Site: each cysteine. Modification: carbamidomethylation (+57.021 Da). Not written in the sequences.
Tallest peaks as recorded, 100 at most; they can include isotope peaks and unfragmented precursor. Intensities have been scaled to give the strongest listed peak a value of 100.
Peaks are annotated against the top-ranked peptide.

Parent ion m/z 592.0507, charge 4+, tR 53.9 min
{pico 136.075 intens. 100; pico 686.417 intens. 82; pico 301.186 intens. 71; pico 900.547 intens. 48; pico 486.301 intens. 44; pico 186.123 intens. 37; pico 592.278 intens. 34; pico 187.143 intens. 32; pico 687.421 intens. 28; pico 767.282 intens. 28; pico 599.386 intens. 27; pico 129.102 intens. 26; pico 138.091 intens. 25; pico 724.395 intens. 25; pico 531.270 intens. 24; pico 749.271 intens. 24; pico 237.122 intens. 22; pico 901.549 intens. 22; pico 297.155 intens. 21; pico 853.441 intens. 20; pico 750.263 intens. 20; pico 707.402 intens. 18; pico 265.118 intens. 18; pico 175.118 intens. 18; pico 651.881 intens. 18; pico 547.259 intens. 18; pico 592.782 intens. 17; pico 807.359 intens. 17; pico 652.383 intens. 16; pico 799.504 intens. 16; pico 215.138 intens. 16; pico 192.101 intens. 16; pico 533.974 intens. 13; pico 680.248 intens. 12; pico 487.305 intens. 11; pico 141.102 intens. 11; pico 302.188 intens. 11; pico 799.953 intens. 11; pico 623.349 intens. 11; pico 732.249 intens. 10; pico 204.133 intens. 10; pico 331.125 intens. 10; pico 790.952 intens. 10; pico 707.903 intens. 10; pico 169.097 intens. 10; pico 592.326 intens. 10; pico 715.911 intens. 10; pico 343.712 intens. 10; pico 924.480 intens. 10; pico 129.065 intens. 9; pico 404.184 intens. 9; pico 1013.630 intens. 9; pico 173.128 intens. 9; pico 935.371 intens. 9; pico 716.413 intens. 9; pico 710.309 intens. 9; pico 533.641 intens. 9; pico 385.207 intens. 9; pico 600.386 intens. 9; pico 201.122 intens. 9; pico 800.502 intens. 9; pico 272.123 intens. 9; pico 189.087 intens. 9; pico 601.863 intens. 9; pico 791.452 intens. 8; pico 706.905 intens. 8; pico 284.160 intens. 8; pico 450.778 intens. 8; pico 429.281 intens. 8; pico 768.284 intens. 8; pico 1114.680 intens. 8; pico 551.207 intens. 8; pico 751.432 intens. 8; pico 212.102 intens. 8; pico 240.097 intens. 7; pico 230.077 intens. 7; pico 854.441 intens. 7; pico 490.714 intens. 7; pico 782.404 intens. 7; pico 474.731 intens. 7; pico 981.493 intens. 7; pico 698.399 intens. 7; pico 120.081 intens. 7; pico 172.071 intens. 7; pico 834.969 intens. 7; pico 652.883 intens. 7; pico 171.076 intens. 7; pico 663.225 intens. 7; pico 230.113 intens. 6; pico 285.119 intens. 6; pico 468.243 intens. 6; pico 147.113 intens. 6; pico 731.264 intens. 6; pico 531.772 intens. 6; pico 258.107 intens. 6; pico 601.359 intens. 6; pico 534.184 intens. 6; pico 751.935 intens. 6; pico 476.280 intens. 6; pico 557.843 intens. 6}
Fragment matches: 129.102 y1-H2O | 136.075 imm. Y | 141.102 internal PA-CO | 147.113 y1 | 169.097 internal PA | 171.076 internal TS-H2O | 172.071 internal NG | 173.128 internal IS-CO | 186.123 y2-H2O | 187.143 internal TI-CO | 189.087 internal TS | 201.122 internal IS | 204.133 y2 | 212.102 internal QT-H2O | 215.138 internal TI | 230.077 internal DN | 230.113 internal QT | 237.122 a2 | 265.118 b2 | 284.160 y3-NH3 | 297.155 internal PAQ | 301.186 y3 | 302.188 y3 isotope | 331.125 internal TDN | 343.712 y7^2+ | 429.281 y4 | 450.778 y9^2+ | 486.301 y5 | 487.305 y5 isotope | 533.641 y16^3+ | 533.974 y16^3+ isotope | 534.184 b5-NH3 | 551.207 b5 | 557.843 y11^2+ | 599.386 y6 | 600.386 y6 isotope | 601.359 y12^2+ | 601.863 y12^2+ isotope | 651.881 y13^2+ | 652.383 y13^2+ isotope | 652.883 y13^2+ 2nd isotope | 663.225 b6-NH3 | 680.248 b6 | 686.417 y7 | 687.421 y7 isotope | 706.905 y14-H2O^2+ | 707.402 y14-NH3^2+ | 707.903 y14-NH3^2+ isotope | 715.911 y14^2+ | 716.413 y14^2+ isotope | 749.271 b7-H2O | 751.432 y15^2+ | 751.935 y15^2+ isotope | 767.282 b7 | 768.284 b7 isotope | 790.952 y16-H2O^2+ | 791.452 y16-H2O^2+ isotope | 799.504 y8 | 799.953 y16^2+ | 800.502 y8 isotope | 900.547 y9 | 901.549 y9 isotope | 935.371 b9 | 1013.630 y10 | 1114.680 y11
Top candidate: YTDNGESPAQTSTITISIGKPGK, probability 0.99
Mods: none | Chemical formula: C101H165N27O38 | Calculated mass: 2364.1809 Da | Precursor mass error: -3.0 ppm | Explained intensity: 72% | Bonds covered: 19 of 22 | Residues the ladder does not order: Y1-T2, D3-G5

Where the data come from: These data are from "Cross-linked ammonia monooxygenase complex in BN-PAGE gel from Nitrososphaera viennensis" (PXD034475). The sample was obtained from Nitrososphaera viennensis EN76. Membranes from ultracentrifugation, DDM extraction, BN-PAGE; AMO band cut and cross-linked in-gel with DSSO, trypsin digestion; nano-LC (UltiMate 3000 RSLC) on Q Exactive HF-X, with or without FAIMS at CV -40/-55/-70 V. Recorded for this sample: strain: EN76; material: membrane protein complex (ammonia monooxygenase band); treatment: DSSO cross-linking; medium: freshwater medium with ammonium chloride and pyruvate, continuous culture; extract: DDM membrane extract, BN-PAGE band 7. Protease for the digest: trypsin. The peptide ions were fragmented by HCD.